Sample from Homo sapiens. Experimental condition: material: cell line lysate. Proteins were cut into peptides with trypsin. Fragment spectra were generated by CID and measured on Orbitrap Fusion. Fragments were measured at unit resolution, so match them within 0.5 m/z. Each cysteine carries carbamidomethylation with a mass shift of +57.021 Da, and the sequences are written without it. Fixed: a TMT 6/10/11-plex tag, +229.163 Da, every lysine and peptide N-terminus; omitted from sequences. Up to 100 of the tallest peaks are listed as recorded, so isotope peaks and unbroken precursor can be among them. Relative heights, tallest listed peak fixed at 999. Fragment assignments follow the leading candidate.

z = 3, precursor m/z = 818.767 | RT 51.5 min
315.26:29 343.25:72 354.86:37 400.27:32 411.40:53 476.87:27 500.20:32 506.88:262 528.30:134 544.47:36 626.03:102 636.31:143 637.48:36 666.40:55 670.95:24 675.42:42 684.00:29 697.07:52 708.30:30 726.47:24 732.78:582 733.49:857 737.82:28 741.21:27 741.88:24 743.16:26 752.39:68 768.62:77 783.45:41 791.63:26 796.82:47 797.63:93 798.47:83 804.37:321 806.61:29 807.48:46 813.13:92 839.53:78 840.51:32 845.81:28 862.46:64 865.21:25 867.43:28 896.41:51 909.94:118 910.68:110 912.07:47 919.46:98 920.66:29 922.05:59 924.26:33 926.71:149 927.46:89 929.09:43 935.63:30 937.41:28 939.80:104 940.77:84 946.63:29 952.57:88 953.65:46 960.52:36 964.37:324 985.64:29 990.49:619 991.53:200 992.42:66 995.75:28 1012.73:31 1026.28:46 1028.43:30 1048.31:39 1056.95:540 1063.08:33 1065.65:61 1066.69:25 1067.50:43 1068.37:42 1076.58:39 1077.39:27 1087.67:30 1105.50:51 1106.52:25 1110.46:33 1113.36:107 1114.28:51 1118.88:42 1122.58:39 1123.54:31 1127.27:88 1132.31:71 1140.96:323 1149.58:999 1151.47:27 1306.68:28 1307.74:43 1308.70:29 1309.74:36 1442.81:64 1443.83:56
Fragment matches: none made
Candidates: unknown
Measured neutral mass: 2453.279 Da